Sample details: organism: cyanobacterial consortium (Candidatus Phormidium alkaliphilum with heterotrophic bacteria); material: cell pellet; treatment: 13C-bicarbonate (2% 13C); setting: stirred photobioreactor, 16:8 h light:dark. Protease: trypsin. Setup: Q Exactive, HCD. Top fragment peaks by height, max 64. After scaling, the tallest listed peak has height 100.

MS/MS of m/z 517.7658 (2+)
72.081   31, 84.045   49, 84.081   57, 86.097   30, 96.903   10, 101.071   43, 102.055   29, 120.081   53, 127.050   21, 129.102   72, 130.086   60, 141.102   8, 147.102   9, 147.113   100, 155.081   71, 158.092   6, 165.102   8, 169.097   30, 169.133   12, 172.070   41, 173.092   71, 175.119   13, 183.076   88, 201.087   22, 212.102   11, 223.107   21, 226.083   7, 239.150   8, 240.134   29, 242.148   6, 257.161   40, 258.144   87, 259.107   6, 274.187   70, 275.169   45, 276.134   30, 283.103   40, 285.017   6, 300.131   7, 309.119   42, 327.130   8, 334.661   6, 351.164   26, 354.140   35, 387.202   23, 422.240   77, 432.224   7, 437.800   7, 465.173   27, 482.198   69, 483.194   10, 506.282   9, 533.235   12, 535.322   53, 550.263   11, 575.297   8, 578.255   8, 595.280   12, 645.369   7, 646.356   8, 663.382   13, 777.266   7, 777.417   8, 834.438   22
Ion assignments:
147.113	y1 +K
275.169	y2 +Q
422.240	y3 +F
535.322	y4 +L
663.382	y5 +Q
777.417	y6 +N
834.438	y7 +G
201.087	b2 +EA
129.102	y1-H2O
130.086	y1-NH3
257.161	y2-H2O
258.144	y2-NH3
646.356	y5-NH3
183.076	b2-H2O
354.140	b4-H2O
482.198	b5-H2O
595.280	b6-H2O
102.055	a1
173.092	a2
172.070	internal GN
242.148	internal QL
276.134	internal FQ
300.131	internal GNQ
84.045	imm E-H2O
84.081	imm K-NH3
86.097	imm L/I
101.071	imm Q
120.081	imm F
Likeliest peptide: EAGNQLFQK
Estimated probability: 0.99
Modifications: none; Mass error: -2.1 ppm; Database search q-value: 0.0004; Precursor neutral mass: 1033.517 Da; Order taken from the database: E1-A2